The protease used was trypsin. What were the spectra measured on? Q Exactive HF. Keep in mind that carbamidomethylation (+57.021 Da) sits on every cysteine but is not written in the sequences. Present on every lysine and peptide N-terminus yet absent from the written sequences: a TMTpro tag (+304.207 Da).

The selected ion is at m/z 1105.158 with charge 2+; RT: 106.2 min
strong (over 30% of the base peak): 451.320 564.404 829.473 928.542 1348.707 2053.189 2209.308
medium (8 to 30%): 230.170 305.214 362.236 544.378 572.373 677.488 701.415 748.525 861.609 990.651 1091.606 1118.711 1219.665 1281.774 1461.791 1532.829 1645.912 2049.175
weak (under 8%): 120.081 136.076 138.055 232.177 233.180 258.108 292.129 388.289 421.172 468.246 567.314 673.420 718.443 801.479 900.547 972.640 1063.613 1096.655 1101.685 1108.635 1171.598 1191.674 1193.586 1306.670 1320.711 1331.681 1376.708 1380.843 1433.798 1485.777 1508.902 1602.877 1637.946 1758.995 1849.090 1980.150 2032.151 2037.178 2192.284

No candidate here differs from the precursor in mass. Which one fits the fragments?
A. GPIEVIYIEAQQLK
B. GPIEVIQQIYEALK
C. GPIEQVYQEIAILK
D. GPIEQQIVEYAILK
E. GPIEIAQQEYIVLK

C, i.e. GPIEQVYQEIAILK.

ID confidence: 99%
Matched peaks: 136.076 Y immonium | 258.108 internal EQ | 292.129 internal YQ | 305.214 intact tag | 362.236 b1 | 421.172 internal YQE | 451.320 y1 | 468.246 internal PIEQ | 544.378 a3 | 564.404 y2 | 567.314 internal PIEQV | 572.373 b3 | 673.420 a4 | 677.488 y3 | 701.415 b4 | 748.525 y4 | 801.479 a5 | 829.473 b5 | 861.609 y5 | 900.547 a6 | 928.542 b6 | 972.640 y6-H2O | 990.651 y6 | 1063.613 a7 | 1091.606 b7 | 1101.685 y7-NH3 | 1118.711 y7 | 1191.674 a8 | 1219.665 b8 | 1281.774 y8 | 1320.711 a9 | 1331.681 b9-NH3 | 1348.707 b9 | 1380.843 y9 | 1433.798 a10 | 1461.791 b10 | 1508.902 y10 | 1532.829 b11 | 1637.946 y11 | 1645.912 b12 | 1758.995 b13 | 2209.308 p